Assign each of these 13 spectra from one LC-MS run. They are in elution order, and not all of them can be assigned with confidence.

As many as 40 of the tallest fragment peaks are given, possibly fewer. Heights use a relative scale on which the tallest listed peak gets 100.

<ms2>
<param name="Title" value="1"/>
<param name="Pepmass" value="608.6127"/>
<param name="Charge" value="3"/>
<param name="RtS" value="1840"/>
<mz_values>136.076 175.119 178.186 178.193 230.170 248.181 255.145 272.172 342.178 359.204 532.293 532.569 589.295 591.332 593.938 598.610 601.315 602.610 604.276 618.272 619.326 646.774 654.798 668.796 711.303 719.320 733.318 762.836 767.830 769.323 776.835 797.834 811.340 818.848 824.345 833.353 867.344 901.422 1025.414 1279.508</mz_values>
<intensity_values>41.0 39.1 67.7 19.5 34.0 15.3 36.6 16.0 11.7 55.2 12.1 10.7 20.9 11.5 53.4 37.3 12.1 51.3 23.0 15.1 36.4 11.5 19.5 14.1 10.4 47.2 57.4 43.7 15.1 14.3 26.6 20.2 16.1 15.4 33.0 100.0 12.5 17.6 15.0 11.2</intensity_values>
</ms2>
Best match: [TMT6plex]-GGSTSYGTGSETESPR with a sodium ion in place of a proton (+21.982 Da); the site is not settled - 40%
Identified fragments: 136.076 is immonium Y, 175.119 is y(1), 230.170 is whole tag, 255.145 is y(2)-NH3, 272.172 is y(2), 342.178 is y(3)-NH3, 359.204 is y(3), 532.293 is b(4), 589.295 is y(5), 591.332 is a(5), 601.315 is b(5)-H2O, 602.610 is precursor-H2O+++, 619.326 is b(5), 646.774 is y(12)++, 769.323 is y(15)++, 867.344 is y(8)-NH3, 1025.414 is y(10)-NH3

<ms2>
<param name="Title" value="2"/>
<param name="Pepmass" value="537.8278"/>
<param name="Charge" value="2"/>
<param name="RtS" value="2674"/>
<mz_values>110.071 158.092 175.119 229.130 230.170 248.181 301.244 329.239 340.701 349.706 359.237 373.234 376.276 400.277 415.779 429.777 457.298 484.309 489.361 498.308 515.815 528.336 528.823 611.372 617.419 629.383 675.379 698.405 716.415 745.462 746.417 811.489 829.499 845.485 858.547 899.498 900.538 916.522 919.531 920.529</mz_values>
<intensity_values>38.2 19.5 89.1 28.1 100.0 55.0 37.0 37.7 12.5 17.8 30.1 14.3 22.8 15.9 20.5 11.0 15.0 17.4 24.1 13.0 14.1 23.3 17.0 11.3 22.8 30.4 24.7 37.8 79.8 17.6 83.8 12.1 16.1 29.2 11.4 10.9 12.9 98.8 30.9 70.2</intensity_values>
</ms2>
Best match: [TMT6plex]-VAGATSIAR - 99%
Precursor error: +1.3 ppm
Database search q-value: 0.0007
Protein's organism: Homo sapiens
Identified fragments: 158.092 is y(1)-NH3, 175.119 is y(1), 229.130 is y(2)-NH3, 230.170 is whole tag, 301.244 is a(1), 329.239 is b(1), 359.237 is y(3), 400.277 is b(2), 457.298 is b(3), 528.336 is b(4), 528.823 is precursor-H2O++, 611.372 is b(5)-H2O, 629.383 is b(5), 675.379 is y(7), 698.405 is b(6)-H2O, 716.415 is b(6), 746.417 is y(8), 811.489 is b(7)-H2O, 829.499 is b(7), 900.538 is b(8)

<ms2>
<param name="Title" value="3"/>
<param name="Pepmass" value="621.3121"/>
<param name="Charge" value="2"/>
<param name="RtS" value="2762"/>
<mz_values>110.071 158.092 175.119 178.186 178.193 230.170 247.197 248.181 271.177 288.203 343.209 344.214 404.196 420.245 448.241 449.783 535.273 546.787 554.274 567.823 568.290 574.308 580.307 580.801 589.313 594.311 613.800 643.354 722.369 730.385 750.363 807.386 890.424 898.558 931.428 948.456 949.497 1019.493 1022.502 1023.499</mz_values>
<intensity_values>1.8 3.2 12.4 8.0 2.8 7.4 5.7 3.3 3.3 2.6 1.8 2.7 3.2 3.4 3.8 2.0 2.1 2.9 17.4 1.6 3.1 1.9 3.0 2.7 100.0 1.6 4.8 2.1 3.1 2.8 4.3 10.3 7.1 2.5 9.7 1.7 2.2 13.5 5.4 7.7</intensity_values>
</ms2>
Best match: [TMT6plex]-W[Dioxidation]SSQGM[Oxidation]LR - 90%
Precursor error: +1.9 ppm
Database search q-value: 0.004
Identified fragments: 158.092 is y(1)-NH3, 175.119 is y(1), 230.170 is whole tag, 271.177 is y(2)-NH3, 288.203 is y(2), 420.245 is a(1), 448.241 is b(1), 535.273 is b(2), 589.313 is precursor-CH4SO++, 594.311 is a(3), 643.354 is y(6)-CH4SO, 722.369 is a(4), 730.385 is y(7)-CH4SO, 750.363 is b(4), 807.386 is b(5), 890.424 is b(6)-CH4SO

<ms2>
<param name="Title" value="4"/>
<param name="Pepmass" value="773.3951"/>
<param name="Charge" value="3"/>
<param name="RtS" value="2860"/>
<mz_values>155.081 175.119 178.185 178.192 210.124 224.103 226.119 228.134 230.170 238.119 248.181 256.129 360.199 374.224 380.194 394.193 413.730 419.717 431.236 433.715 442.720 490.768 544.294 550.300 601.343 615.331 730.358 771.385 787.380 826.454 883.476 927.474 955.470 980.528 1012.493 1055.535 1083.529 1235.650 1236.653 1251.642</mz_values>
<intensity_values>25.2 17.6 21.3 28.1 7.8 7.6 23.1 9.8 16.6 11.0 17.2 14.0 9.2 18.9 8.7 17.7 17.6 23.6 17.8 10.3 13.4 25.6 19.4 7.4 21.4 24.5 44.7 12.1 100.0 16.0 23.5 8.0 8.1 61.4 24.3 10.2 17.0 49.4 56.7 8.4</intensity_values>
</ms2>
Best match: [TMT6plex]-GSP[Oxidation]GADGPAGAPGTPGPQGIAGQR - 75%
Identified fragments: 155.081 is internal GP, 175.119 is y(1), 226.119 is internal PQ, 230.170 is whole tag, 238.119 is internal PGT-H2O, 256.129 is internal PGT, 360.199 is y(3), 374.224 is b(2), 380.194 is internal PGPQ, 413.730 is y(8)++, 431.236 is y(4), 490.768 is y(10)++, 544.294 is b(4), 550.300 is internal PGPQGI, 601.343 is y(6), 615.331 is b(5), 730.358 is b(6), 787.380 is b(7), 826.454 is y(8), 883.476 is y(9), 927.474 is a(9), 955.470 is b(9), 980.528 is y(10), 1012.493 is b(10), 1055.535 is a(11), 1083.529 is b(11), 1235.650 is y(13), 1236.653 is y(13) M+1

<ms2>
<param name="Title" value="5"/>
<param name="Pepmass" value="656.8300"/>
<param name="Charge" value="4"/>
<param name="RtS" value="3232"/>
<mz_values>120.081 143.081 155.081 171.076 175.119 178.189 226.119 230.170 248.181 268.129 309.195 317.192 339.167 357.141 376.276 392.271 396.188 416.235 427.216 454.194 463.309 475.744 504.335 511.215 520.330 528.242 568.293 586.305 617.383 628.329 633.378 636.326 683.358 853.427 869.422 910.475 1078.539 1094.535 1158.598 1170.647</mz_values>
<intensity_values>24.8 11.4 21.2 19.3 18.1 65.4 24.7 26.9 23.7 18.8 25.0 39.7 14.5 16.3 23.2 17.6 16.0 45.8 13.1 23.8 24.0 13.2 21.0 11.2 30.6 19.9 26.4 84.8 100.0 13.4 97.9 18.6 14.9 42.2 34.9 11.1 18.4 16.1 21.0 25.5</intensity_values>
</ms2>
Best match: [TMT6plex]-GEP[Oxidation]GPP[Oxidation]GPAGFAGP[Oxidation]P[Oxidation]GADGQP[Oxidation]GAK[TMT6plex] - 35%; else [TMT6plex]-GEP[Oxidation]GPP[Oxidation]GP[Oxidation]AGFAGPP[Oxidation]GADGQP[Oxidation]GAK[TMT6plex] - 5%
Positional isomers that this scan does not fully resolve.
Identified fragments for the leading candidate: 120.081 is immonium F, 143.081 is internal P[Oxidation]G-CO, 155.081 is internal GP, 171.076 is internal P[Oxidation]G, 226.119 is internal GPA, 230.170 is whole tag, 268.129 is internal P[Oxidation]GP, 309.195 is y(4)++, 339.167 is internal P[Oxidation]GPA, 357.141 is internal P[Oxidation]GAD, 376.276 is y(1), 396.188 is internal P[Oxidation]GPAG, 416.235 is b(2), 504.335 is y(3), 568.293 is b(4)-H2O, 586.305 is b(4), 617.383 is y(4), 636.326 is y(11)++, 683.358 is b(5), 853.427 is b(7), 1078.539 is b(10), 1158.598 is y(10)

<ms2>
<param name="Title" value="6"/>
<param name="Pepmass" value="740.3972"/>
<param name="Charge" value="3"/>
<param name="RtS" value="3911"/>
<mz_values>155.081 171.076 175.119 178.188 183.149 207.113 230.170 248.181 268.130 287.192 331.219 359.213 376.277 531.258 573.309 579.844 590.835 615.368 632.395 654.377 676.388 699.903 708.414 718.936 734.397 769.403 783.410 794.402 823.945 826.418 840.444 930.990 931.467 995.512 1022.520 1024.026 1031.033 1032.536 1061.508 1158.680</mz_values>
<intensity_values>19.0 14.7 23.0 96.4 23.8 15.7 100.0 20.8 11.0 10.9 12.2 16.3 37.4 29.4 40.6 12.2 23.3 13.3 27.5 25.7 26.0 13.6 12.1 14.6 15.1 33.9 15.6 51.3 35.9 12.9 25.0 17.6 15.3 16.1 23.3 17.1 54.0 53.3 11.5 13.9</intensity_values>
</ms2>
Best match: [TMT6plex]-EVDLK[TMT6plex]DYEDQQK[TMT6plex] with a sodium ion in place of a proton (+21.982 Da) (unlocalised) - 90%
Protein's organism: Homo sapiens
Identified fragments: 230.170 is whole tag, 331.219 is a(1), 359.213 is b(1), 376.277 is y(1), 531.258 is y(6)++, 573.309 is b(3), 579.844 is b(6)++, 615.368 is y(3)-NH3, 632.395 is y(3), 734.397 is precursor-H2O+++, 769.403 is y(4), 794.402 is b(9)++, 823.945 is y(9)++, 930.990 is y(11)++, 1061.508 is y(6), 1158.680 is b(6)

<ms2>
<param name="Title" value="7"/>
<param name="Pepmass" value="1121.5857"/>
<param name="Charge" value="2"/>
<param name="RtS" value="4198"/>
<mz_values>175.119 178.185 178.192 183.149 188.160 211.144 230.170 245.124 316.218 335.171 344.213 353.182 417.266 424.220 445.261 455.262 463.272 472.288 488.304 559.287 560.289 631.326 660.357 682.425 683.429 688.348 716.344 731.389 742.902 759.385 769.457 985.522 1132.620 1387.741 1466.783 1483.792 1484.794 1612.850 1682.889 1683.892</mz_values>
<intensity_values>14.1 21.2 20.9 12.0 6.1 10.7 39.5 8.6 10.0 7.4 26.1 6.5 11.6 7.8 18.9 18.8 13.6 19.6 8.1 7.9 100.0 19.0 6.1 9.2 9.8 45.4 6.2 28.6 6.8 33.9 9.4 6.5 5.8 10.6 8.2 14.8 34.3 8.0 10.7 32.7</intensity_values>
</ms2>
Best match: [TMT6plex]-NTN[Deamidated]AGAPPGTAYQSPLPLSR - 99%
Precursor error: -1.1 ppm
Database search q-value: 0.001
Protein's organism: Homo sapiens
Identified fragments: 175.119 is y(1), 183.149 is internal PL-CO, 211.144 is internal PL, 230.170 is whole tag, 245.124 is y(2)-NH3, 316.218 is a(1), 344.213 is b(1), 353.182 is internal PPGT, 417.266 is a(2), 424.220 is internal PPGTA, 445.261 is b(2), 455.262 is y(4)-NH3, 472.288 is y(4), 560.289 is b(3), 631.326 is b(4), 682.425 is y(6), 688.348 is b(5), 731.389 is a(6), 759.385 is b(6), 769.457 is y(7), 1483.792 is y(14), 1682.889 is y(17)

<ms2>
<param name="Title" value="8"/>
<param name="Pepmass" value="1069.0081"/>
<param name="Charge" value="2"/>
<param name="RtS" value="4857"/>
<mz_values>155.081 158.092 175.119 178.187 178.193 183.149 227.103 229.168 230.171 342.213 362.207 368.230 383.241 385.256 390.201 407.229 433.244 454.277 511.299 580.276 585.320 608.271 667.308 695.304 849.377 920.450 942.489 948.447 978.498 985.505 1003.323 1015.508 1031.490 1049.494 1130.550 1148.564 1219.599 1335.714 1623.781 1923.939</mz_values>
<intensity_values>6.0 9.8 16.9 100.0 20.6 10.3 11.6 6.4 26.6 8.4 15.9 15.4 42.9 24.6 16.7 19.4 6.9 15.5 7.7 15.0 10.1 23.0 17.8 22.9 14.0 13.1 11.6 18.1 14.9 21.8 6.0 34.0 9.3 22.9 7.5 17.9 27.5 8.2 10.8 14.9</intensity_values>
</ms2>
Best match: [TMT6plex]-C[Carbamidomethyl]W[Dioxidation]SPGVTVAPEM[Oxidation]C[Carbamidomethyl]PIR - 60%; else [TMT6plex]-C[Carbamidomethyl]W[Dioxidation]SPGVTVAP[Oxidation]EMC[Carbamidomethyl]PIR - 30%
Positional isomers that this scan does not fully resolve.
Protein's organism: Homo sapiens
Identified fragments for the leading candidate: 155.081 is internal PG, 158.092 is y(1)-NH3, 175.119 is y(1), 227.103 is internal PE, 230.171 is whole tag, 362.207 is a(1), 368.230 is y(3)-NH3, 385.256 is y(3), 390.201 is b(1), 580.276 is a(2), 608.271 is b(2), 667.308 is a(3), 695.304 is b(3), 849.377 is b(5), 920.450 is a(6), 948.447 is b(6), 1031.490 is b(7)-H2O, 1049.494 is b(7), 1130.550 is b(8)-H2O, 1148.564 is b(8), 1219.599 is b(9)

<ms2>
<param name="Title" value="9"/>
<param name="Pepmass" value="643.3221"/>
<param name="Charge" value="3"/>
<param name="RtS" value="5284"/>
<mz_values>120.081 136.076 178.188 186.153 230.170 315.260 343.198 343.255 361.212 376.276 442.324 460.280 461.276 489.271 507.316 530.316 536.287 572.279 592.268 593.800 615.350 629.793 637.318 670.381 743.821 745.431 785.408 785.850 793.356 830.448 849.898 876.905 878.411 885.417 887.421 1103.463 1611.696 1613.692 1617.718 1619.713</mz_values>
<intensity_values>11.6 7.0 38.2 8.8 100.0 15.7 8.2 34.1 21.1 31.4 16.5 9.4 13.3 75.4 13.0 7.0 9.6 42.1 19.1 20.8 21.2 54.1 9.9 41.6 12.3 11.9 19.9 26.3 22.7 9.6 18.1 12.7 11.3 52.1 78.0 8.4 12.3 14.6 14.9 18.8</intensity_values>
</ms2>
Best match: [TMT6plex]-LVSSENFDDYMK[TMT6plex] and a sodium ion in place of a proton (+21.982 Da), position not fixed by the fragments - 90%
Identified fragments: 120.081 is immonium F, 136.076 is immonium Y, 230.170 is whole tag, 315.260 is a(1), 343.255 is b(1), 376.276 is y(1), 442.324 is b(2), 507.316 is y(2), 592.268 is y(7)++, 637.318 is precursor-H2O+++, 670.381 is y(3), 743.821 is y(10)++, 745.431 is b(5), 785.408 is y(4), 793.356 is y(11)++

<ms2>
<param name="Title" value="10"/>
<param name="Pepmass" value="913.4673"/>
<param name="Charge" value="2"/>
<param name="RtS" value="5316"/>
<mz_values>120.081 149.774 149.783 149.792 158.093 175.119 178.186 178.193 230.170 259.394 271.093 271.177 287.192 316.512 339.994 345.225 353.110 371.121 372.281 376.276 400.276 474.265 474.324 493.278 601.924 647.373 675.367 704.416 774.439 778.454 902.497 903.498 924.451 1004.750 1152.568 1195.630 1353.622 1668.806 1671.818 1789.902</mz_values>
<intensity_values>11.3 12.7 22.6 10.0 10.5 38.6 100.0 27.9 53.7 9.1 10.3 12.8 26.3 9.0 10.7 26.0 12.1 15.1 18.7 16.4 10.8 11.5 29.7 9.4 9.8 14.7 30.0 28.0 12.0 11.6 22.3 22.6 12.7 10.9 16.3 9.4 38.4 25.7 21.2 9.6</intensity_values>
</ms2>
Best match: [TMT6plex]-GLGW[Dioxidation]VQFSSEEGLR - 90%
Precursor error: -0.5 ppm
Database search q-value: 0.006
Protein's organism: Homo sapiens
Identified fragments: 120.081 is immonium F, 158.093 is y(1)-NH3, 175.119 is y(1), 230.170 is whole tag, 271.177 is y(2)-NH3, 287.192 is b(1), 345.225 is y(3), 372.281 is a(2), 400.276 is b(2), 474.265 is y(4), 647.373 is a(4), 675.367 is b(4), 774.439 is b(5), 902.497 is b(6), 903.498 is b(6) M+1, 924.451 is y(8)

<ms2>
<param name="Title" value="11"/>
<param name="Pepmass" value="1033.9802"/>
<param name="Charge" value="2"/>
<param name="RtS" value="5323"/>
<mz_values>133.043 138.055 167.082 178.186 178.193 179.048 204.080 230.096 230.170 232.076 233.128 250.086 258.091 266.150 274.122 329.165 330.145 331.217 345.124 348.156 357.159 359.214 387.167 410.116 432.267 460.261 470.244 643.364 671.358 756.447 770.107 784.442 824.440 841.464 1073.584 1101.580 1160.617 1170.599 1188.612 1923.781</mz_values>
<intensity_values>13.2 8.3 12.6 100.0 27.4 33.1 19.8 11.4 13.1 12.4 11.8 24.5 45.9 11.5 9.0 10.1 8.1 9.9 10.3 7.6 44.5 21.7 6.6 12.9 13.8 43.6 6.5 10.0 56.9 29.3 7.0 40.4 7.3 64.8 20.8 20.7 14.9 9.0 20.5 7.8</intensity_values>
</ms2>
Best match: [TMT6plex]-ETPNLGPYSPC[Carbamidomethyl]VLC[Carbamidomethyl]AC[Carbamidomethyl] - 99%
Precursor error: -0.8 ppm
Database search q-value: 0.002
Protein's organism: Homo sapiens
Identified fragments: 133.043 is immonium C(cam), 179.048 is y(1), 230.096 is internal PC[Carbamidomethyl]-CO, 230.170 is whole tag, 232.076 is y(2)-H2O, 250.086 is y(2), 258.091 is internal PC[Carbamidomethyl], 274.122 is internal LC[Carbamidomethyl], 330.145 is internal PYS-H2O, 331.217 is a(1), 345.124 is internal SPC[Carbamidomethyl], 348.156 is internal PYS, 357.159 is internal PC[Carbamidomethyl]V, 359.214 is b(1), 410.116 is y(3), 432.267 is a(2), 460.261 is b(2), 470.244 is internal PC[Carbamidomethyl]VL, 643.364 is a(4), 671.358 is b(4), 756.447 is a(5), 784.442 is b(5), 824.440 is b(6)-NH3, 841.464 is b(6), 1073.584 is a(8), 1101.580 is b(8), 1160.617 is a(9), 1170.599 is b(9)-H2O, 1188.612 is b(9)

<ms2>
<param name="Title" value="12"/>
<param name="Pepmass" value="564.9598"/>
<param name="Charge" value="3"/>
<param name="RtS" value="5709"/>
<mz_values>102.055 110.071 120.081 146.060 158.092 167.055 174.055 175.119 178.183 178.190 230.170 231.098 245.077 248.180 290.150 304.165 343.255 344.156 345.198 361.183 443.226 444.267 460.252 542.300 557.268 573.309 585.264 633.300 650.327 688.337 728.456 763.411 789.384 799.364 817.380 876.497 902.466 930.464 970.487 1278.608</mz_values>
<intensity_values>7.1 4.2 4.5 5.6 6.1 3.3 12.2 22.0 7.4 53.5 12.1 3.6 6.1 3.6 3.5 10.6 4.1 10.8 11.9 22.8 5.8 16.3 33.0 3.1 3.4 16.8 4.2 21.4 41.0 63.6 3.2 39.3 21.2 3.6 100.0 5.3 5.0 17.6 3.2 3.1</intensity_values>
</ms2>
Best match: [TMT6plex]-DVEDEILW[Trp->Kynurenin]VGER - 90%
Precursor error: +0.4 ppm
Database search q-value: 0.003
Protein's organism: Homo sapiens
Identified fragments: 102.055 is immonium E, 158.092 is y(1)-NH3, 175.119 is y(1), 230.170 is whole tag, 245.077 is internal ED, 290.150 is internal W[Trp->Kynurenin]V, 304.165 is y(2), 344.156 is y(3)-NH3, 345.198 is b(1), 361.183 is y(3), 443.226 is y(4)-NH3, 444.267 is b(2), 460.252 is y(4), 573.309 is b(3), 633.300 is y(5)-NH3, 650.327 is y(5), 688.337 is b(4), 763.411 is y(6), 789.384 is a(5), 799.364 is b(5)-H2O, 817.380 is b(5), 876.497 is y(7), 902.466 is a(6), 930.464 is b(6)

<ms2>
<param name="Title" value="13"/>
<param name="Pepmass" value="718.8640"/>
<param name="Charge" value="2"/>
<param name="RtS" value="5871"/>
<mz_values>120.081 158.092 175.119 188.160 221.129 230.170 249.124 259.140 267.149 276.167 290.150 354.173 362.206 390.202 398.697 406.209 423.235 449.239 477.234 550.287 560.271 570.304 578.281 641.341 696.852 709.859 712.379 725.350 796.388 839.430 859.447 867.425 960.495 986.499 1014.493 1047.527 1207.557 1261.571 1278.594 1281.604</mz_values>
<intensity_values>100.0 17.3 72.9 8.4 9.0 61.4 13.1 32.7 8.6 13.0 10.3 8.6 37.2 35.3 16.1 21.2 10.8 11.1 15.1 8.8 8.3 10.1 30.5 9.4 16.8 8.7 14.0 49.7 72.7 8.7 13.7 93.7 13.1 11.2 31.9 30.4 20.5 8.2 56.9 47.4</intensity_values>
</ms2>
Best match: [TMT6plex]-C[Carbamidomethyl]STFAAFFTR - 99%
Precursor error: +0.9 ppm
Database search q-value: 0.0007
Protein's organism: Homo sapiens
Identified fragments: 120.081 is immonium F, 158.092 is y(1)-NH3, 175.119 is y(1), 221.129 is internal TF-CO, 230.170 is whole tag, 249.124 is internal TF, 259.140 is y(2)-NH3, 276.167 is y(2), 290.150 is internal FAA, 362.206 is a(1), 390.202 is b(1), 406.209 is y(3)-NH3, 423.235 is y(3), 449.239 is a(2), 477.234 is b(2), 550.287 is a(3), 560.271 is b(3)-H2O, 570.304 is y(4), 578.281 is b(3), 641.341 is y(5), 709.859 is precursor-H2O++, 712.379 is y(6), 725.350 is b(4), 796.388 is b(5), 839.430 is a(6), 859.447 is y(7), 867.425 is b(6), 960.495 is y(8), 986.499 is a(7), 1014.493 is b(7), 1047.527 is y(9)

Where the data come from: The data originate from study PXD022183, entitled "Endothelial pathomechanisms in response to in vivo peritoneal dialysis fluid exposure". Species sampled: Homo sapiens. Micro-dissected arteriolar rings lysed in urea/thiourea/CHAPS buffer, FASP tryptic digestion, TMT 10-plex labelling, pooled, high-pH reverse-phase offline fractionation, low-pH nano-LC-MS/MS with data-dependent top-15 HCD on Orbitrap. The digestion used trypsin. Instrument: Q Exactive; fragmentation: HCD.